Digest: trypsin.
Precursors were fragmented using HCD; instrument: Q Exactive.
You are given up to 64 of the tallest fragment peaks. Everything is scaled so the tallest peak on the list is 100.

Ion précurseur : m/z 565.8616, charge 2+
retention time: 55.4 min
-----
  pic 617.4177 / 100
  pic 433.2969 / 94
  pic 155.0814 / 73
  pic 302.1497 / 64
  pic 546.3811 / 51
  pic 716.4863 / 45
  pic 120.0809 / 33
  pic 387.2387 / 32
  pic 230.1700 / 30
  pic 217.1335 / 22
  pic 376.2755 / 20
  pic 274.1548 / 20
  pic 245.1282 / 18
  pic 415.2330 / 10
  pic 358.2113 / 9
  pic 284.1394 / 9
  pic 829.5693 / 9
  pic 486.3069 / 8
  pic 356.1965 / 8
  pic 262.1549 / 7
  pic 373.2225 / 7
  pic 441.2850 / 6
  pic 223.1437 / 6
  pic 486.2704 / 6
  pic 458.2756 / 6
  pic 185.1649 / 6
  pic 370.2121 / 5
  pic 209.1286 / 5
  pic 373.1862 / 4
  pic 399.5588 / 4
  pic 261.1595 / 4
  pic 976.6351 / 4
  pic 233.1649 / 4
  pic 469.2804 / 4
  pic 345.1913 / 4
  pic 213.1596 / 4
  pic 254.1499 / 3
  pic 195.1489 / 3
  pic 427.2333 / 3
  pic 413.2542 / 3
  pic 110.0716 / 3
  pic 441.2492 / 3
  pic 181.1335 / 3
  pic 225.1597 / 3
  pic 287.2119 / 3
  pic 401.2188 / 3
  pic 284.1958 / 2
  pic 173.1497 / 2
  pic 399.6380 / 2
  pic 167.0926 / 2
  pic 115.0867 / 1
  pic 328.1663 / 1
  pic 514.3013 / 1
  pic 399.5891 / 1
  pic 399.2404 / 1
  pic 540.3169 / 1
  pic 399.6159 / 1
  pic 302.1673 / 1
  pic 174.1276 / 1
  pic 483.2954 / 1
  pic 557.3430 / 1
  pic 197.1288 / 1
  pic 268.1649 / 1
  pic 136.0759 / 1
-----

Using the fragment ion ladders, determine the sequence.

The precursor, m/z 565.8616 with charge state 2+, has neutral mass 1129.709 Da.

With water plus a proton (19.018) as the starting point, the y ladder from the C-terminus reads:
y1 376.2755: +357.2577 = K(+229.16)
y2 433.2969: +57.0214 = G
y3 546.3811: +113.0842 = L/I
y4 617.4177: +71.0366 = A
y5 716.4863: +99.0686 = V
y6 829.5693: +113.0830 = L/I
y7 976.6351: +147.0658 = F
Spacing between the final y ion and MH+: 154.08 = maybe G + P; order not shown

b series, read from the N-terminus, starting from a proton (1.007):
b2 155.0814: +154.0741 = maybe G + P; order not shown
b3 302.1497: +147.0683 = F
b4 415.2330: +113.0833 = L/I
b5 514.3013: +99.0683 = V

Putting the steps together: <gap 154.0741>FLVALGK(+229.16). This is not a full sequence. L stands for leucine or isoleucine, which have the same mass.

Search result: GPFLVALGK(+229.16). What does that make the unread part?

GP accounts for the 154.0741 gap (calc. 154.074).
Peptide mass: 1129.706 Da (calculated).

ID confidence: very high
Fragment ions: 376.2755 y1, 433.2969 y2, 546.3811 y3, 617.4177 y4, 716.4863 y5, 829.5693 y6, 976.6351 y7, 155.0814 b2, 302.1497 b3, 415.2330 b4, 514.3013 b5, 284.1394 b3-H2O, 274.1548 a3, 387.2387 a4, 486.3069 a5, 557.3430 parent-NH3++, 185.1649 internal-LV-CO, 213.1596 internal-LV, 217.1335 internal-PF-CO, 233.1649 internal-FL-CO, 245.1282 internal-PF, 261.1595 internal-FL, 284.1958 internal-LVA, 358.2113 internal-PFL, 120.0809 imm F, 230.1700 cleaved tag